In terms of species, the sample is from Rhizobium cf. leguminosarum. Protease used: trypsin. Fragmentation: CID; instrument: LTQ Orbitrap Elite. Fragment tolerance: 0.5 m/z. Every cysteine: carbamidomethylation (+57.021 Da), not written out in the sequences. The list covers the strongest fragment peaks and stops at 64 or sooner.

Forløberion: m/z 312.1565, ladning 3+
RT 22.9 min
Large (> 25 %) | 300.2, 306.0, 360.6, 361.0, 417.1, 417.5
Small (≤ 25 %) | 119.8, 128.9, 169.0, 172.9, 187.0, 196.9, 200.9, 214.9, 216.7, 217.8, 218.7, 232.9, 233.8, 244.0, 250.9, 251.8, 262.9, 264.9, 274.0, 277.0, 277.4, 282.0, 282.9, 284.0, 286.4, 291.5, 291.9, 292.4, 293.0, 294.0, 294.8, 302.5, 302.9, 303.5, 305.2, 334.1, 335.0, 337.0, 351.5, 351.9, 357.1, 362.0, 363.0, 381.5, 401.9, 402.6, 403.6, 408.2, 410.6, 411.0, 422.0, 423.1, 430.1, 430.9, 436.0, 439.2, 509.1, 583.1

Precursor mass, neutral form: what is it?
Evaluating 3 × (m/z − 1.00728) gives 933.448 Da.

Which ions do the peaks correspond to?
335.0: y2
436.0: y3
583.1: y4
360.6: y5++
417.1: y6++
214.9: b2
351.9: b3
351.5: y5-H2O++
187.0: a2
306.0: parent-H2O+++

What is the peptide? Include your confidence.
TIHFTCR (firm, 98%)

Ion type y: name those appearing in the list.
y2, y3, y4, y5 and y6.